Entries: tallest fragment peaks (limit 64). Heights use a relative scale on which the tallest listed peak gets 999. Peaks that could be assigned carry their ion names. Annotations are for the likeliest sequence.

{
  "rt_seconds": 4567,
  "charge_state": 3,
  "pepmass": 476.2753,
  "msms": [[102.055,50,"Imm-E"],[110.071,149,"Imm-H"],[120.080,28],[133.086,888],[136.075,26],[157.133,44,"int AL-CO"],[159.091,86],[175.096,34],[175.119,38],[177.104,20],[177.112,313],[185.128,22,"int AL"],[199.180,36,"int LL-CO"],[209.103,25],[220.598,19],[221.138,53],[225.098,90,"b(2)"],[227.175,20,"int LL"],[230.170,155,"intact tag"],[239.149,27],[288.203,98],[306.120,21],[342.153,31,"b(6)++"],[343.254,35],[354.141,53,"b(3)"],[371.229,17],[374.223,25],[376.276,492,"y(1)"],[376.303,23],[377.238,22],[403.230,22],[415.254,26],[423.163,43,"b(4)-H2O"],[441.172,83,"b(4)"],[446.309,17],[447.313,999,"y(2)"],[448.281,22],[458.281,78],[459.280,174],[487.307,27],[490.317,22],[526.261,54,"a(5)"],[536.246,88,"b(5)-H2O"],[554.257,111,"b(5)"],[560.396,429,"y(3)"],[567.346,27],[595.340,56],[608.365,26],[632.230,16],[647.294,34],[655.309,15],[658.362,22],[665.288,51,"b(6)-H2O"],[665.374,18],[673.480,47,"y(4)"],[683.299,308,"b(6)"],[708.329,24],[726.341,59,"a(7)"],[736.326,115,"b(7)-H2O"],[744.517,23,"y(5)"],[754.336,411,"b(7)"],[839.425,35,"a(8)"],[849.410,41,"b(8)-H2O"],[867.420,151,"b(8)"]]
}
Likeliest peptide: HSESLEALLAK(tmt) (99%)
Calculated mass: 1425.8030 Da; Mass error: +0.7 ppm; Matched intensity: 63%; Taxon: Felis catus; Order taken from the database: H1-S2

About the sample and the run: The sample was sourced from Felis catus. Sample details: material: kidney medulla. Proteins were digested with trypsin. Instrument used: Orbitrap Fusion Lumos.